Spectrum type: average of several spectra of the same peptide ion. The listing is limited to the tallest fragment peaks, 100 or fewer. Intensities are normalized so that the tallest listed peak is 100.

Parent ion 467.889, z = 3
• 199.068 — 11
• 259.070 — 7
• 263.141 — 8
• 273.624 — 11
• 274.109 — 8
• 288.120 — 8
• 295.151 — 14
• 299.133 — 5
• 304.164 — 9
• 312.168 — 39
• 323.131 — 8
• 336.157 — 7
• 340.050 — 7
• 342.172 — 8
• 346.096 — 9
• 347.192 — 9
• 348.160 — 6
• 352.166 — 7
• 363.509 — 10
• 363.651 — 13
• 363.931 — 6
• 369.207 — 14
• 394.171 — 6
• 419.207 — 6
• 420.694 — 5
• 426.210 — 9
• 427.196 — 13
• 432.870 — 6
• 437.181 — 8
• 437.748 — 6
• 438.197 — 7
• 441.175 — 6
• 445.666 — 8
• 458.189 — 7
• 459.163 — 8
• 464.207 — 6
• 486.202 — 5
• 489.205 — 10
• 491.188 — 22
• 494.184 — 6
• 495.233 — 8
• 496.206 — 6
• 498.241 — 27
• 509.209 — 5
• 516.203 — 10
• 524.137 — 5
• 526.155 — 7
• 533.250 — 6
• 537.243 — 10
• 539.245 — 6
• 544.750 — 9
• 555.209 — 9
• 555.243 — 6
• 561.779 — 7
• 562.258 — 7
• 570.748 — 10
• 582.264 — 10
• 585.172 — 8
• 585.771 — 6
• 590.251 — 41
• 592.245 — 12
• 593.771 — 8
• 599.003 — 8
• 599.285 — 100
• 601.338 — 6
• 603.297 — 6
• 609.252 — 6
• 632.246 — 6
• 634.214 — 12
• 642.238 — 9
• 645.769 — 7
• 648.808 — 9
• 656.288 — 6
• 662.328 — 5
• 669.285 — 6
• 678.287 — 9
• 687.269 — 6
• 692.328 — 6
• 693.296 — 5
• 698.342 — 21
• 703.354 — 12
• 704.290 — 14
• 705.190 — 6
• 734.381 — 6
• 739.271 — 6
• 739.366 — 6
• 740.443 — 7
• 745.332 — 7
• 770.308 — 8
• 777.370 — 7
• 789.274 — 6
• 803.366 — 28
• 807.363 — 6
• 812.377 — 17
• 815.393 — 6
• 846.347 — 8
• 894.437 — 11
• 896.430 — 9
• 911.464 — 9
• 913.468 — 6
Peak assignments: 312.168: y_2; 427.196: y_3; 498.241: y_4; 599.285: y_5; 698.342: y_6; 812.377: y_7; 911.464: y_8; 593.771: y_10++; 491.188: b_4; 590.251: b_5; 704.290: b_6; 803.366: b_7; 295.151: y_2-NH3; 582.264: y_5-NH3; 894.437: y_8-NH3; 561.779: y_10-CH4SO++; 648.808: y_11-H2O++; 199.068: b_2-NH3; 299.133: b_3-CH4SO; 346.096: b_3-NH3; 687.269: b_6-NH3; 739.366: b_7-CH4SO; 562.258: a_5; 342.172: int. QVN; 489.205: int. M(ox)QVN
Assignment: SQM(ox)QVNVTADHR
Estimated confidence: confident, 99%
Modified residues: oxidation on M3; Chemical formula: C55H92N20O21S; Calculated monoisotopic mass: 1400.6467 Da; Intensity explained: 45%

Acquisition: Species: Zea mays. Fragmentation type: CID.